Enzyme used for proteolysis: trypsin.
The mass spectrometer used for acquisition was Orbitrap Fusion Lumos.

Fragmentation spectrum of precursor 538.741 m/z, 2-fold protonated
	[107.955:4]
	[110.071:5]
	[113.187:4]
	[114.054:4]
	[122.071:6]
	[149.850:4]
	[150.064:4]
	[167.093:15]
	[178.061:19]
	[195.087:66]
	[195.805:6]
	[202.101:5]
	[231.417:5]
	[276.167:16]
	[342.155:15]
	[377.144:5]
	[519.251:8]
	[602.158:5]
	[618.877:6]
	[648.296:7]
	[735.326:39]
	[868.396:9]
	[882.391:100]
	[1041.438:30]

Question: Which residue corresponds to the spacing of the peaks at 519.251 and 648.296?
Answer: Gap of 129.045 observed, consistent with residue mass 129.043 for glutamate (E).

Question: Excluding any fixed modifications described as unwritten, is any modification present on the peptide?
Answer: None.

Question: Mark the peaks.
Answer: 110.071: imm H; 167.093: a2; 195.087: b2; 276.167: y2; 342.155: b3; 519.251: y4; 648.296: y5; 735.326: y6; 882.391: y7

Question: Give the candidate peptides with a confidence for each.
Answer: GHFSENETR (confident, 99%)

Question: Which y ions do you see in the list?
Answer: y2, y4, y5, y6 and y7.

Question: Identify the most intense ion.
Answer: m/z 882.391 is due to y7, that is, the last 7 residues (FSENETR), charge 1+.

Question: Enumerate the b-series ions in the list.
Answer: b2 and b3.

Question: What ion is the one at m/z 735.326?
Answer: At m/z 735.326 the ion is y6, which denotes the last 6 residues (SENETR), charge 1+.